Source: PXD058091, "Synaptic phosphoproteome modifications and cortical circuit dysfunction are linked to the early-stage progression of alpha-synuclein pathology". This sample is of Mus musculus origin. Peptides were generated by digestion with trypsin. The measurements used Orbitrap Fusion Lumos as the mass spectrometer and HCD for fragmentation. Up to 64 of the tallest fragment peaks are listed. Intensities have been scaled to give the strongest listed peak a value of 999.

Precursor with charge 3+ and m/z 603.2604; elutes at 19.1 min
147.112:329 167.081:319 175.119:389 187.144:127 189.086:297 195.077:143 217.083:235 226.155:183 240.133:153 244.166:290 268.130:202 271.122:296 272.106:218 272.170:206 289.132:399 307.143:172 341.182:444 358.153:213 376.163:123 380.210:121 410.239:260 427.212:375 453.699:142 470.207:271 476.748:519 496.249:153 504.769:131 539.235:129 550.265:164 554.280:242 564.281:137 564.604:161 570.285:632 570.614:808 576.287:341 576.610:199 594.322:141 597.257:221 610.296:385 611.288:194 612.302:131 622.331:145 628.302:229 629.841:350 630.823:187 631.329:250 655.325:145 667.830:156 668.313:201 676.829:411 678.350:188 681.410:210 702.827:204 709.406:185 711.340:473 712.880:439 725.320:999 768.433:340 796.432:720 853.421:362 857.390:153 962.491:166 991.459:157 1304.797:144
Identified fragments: y1+ +R (175.119), y4+ +SFS (496.249), y5+ +N (610.296), y6+ +D (725.320), y7+ +K (853.421), y7++ (427.212), y8++ +V (476.748), y11++ +TSD (628.302), y12++ +P (676.829), b2+ +C[Carbamidomethyl]K (289.132), y12-H2O++ (667.830), y12-NH3++ (668.313), y13-H3PO4++ (711.340), b2-H2O+ (271.122), b2-NH3+ (272.106), b3-H3PO4+ (358.153), b8-H3PO4+ (857.390), parent-H2O+++ (597.257)
Call: C[Carbamidomethyl]KS[Phospho]PTSDVKDNSFSR, 0.90 or C[Carbamidomethyl]KSPTS[Phospho]DVKDNSFSR, 0.05
Same sequence; the site is what is uncertain.
Elemental formula: C70H115N22O30PS | Calculated mass: 1806.7608 Da | From protein: Syntaxin-binding protein 5 (Stxbp5, D3Z2Q2) | Location: 711-725 | Organism: Mus musculus | Order not fixed by the main ion series: C1-K2, T5-D7, S12-S14